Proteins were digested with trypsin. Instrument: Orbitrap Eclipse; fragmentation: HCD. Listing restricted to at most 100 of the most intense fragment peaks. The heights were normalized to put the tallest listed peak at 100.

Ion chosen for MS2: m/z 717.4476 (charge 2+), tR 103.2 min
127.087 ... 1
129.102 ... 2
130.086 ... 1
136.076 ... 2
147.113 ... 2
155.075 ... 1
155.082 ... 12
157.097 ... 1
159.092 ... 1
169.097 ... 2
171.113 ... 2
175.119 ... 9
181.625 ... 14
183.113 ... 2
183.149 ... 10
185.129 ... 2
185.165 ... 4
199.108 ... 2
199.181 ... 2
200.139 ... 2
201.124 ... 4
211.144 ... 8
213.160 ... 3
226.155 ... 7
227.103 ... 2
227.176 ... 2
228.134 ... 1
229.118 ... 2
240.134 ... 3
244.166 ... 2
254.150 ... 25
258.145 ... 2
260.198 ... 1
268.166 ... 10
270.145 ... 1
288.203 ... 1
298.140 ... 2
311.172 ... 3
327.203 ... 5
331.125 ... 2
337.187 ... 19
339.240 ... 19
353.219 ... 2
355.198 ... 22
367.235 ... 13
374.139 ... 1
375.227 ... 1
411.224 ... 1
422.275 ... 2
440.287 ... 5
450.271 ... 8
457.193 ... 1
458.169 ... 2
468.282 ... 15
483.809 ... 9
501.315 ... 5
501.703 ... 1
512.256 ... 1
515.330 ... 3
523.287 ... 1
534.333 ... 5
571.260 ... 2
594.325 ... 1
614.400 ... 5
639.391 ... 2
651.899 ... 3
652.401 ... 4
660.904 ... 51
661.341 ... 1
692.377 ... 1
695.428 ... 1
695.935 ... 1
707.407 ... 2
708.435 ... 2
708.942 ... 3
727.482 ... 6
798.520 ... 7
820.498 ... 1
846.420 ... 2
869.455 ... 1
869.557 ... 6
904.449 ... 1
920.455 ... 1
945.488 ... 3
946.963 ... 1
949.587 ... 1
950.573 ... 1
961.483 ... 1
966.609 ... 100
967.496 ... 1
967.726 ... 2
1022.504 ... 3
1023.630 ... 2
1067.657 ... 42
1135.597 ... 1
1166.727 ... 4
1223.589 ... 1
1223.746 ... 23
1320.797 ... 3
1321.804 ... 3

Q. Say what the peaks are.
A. internal PG-CO 127.087; internal GV-CO 129.102; internal PG 155.082; internal GV 157.097; internal PA 169.097; internal TP-CO 171.113; y1 175.119; internal VT-H2O 183.113; a2 183.149; internal AI 185.129; internal IV-CO 185.165; internal TP 199.108; internal LL-CO 199.181; internal NL-CO 200.139; internal VT 201.124; b2 211.144; internal IV 213.160; internal LL 227.176; internal NL 228.134; internal PAA 240.134; internal PGV 254.150; internal GVT 258.145; b3 268.166; internal TPA 270.145; y2 288.203; internal IVN 327.203; a4 339.240; internal PAAI 353.219; internal PGVT 355.198; b4 367.235; a5 440.287; b5-H2O 450.271; b5 468.282; y9^2 483.809; y4 515.330; internal PGVTPA 523.287; y10^2 534.333; y5 614.400; y13-H2O^2 651.899; y13-H2O^2 13C 652.401; y13^2 660.904; b8 707.407; parent-H2O^2 708.435; parent-H2O^2 13C 708.942; y6 727.482; y7 798.520; b9 820.498; y8 869.557; y9-NH3 949.587; y9 966.609; y10 1067.657; y11 1166.727; y12 1223.746; y13 1320.797; y13 13C 1321.804

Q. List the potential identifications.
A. IPGVTPAAIVNLLR (confidence 99%)

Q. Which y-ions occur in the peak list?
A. y1, y2, y4, y5, y6, y7, y8, y9, y10, y11, y12 and y13.

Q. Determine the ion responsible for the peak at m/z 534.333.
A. m/z 534.333 is y10^2: the last 10 residues (TPAAIVNLLR), charge 2+.

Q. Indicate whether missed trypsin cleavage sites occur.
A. None.